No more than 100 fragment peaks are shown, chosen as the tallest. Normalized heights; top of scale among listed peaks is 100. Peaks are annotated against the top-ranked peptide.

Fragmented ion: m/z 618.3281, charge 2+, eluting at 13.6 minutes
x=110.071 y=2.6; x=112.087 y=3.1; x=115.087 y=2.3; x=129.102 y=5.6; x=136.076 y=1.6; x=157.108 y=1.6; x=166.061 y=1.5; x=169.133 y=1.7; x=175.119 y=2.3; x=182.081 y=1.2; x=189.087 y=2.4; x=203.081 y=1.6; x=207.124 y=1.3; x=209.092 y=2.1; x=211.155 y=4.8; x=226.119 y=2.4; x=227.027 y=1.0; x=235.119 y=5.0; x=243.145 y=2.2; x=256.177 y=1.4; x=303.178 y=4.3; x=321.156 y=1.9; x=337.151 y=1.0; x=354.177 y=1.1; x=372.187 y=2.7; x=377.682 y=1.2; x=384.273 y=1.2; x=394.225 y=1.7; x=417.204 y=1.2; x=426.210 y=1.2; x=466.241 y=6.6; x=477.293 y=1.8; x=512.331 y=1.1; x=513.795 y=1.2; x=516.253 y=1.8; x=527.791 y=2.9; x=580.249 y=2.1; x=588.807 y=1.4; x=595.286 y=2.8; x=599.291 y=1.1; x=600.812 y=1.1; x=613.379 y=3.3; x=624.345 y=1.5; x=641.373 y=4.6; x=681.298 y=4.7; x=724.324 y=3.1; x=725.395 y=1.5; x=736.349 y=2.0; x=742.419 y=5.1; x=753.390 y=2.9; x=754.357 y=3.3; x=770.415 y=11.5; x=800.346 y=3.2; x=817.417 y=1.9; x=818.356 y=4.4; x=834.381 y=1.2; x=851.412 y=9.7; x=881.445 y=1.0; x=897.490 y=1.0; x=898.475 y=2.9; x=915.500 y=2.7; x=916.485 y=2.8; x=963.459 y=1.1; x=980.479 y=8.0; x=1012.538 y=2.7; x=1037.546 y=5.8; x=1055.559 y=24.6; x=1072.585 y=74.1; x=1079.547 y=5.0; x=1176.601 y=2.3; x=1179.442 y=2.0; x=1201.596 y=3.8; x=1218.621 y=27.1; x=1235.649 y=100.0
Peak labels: 182.081 (y1 +Y), 466.241 (y3 +QR), 595.286 (y4 +E), 724.324 (y5 +E), 980.479 (y7 +KQ), 1079.547 (y8 +V), 256.177 (b2 +RV), 384.273 (b3 +K), 512.331 (b4 +Q), 641.373 (b5 +E), 770.415 (b6 +E), 898.475 (b7 +Q), 527.791 (b8++ +R), 321.156 (y2-NH3), 834.381 (y6-H2O), 963.459 (y7-NH3), 624.345 (b5-NH3), 753.390 (b6-NH3), 881.445 (b7-NH3), 1037.546 (b8-NH3), 613.379 (a5), 742.419 (a6), 1235.649 (p), 112.087 (immonium R-NH3), 136.076 (immonium Y)
Best hit: RVKQEEQRY
Estimated probability: 0.99
Modifications: none
Precursor error: -0.2 ppm
Explained intensity: 43%
Backbone bonds with an ion: 8 of 8
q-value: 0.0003
Protein match: Transforming acidic coiled-coil-containing protein 1 (TACC1, O75410)
Residues: 722-730
Observed mass: 1234.642 Da
Order taken from the database: none

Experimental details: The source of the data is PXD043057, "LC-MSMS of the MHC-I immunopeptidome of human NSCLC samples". Species: Homo sapiens. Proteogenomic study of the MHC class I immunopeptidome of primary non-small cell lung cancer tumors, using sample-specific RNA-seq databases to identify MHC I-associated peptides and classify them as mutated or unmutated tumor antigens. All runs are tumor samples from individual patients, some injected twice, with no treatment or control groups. Conditions of this sample: material: lung tumor tissue; clinical group: non-small cell lung carcinoma; extract: MHC class I immunoprecipitation (W6/32), eluted peptides. The spectra come from peptides that were not subjected to protease digestion. Acquisition was done on orbitrap.